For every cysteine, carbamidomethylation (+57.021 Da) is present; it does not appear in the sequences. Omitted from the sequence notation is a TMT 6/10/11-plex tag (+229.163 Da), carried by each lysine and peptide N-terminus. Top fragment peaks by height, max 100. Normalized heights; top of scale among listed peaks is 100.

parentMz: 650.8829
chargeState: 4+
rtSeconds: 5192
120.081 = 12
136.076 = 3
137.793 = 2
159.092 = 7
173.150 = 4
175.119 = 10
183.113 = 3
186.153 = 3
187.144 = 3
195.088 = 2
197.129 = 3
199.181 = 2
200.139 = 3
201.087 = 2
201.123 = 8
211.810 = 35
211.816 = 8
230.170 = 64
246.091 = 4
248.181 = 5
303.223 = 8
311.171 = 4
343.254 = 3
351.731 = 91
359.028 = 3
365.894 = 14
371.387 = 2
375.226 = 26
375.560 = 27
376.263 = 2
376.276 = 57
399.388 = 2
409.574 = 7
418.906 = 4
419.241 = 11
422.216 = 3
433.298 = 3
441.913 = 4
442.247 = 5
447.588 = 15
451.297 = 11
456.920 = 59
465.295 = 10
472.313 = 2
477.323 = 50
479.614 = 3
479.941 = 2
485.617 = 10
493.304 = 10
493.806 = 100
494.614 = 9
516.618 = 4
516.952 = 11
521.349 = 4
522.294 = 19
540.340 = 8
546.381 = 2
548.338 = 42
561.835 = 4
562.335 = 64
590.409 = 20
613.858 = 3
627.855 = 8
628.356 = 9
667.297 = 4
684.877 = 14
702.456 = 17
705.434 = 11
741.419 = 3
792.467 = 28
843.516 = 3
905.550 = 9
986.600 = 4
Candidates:
1. KN[+0.9840]GGLGHMNITLLSDITK [99%]
Calculated mass: 2599.4976 Da
Intensity explained: 68%
Cleavages seen: 13 of 17
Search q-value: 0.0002
From protein: Thioredoxin-dependent peroxide reductase, mitochondrial (Prdx3, P20108)
Residues: 150-167
Neutral mass: 2599.502 Da
Order not fixed by the main ion series: K1-N2, G3-L5, T11-L12
Matched peaks:
int(LS-H2O)	183.113
int(GH)	195.088
int(LS)	201.123
cleaved tag	230.170
int(MN)	246.091
b2++	351.731
b7+++	375.226
b7+++ isotope	375.560
y1	376.276
b8+++	418.906
b9+++	456.920
b5++	465.295
y2	477.323
b6++	493.806
b10+++	494.614
b7++	562.335
y3	590.409
b8++	627.855
b8++ isotope	628.356
b9++	684.877
b2	702.456
y4	705.434
b10++	741.419
y5	792.467
y6	905.550
b6	986.600

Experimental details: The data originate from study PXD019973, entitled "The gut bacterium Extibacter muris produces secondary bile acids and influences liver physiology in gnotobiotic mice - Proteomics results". The sample is from Mus musculus. Sample details: material: liver. Enzymatic digestion was performed using trypsin. The data come from Q Exactive HF.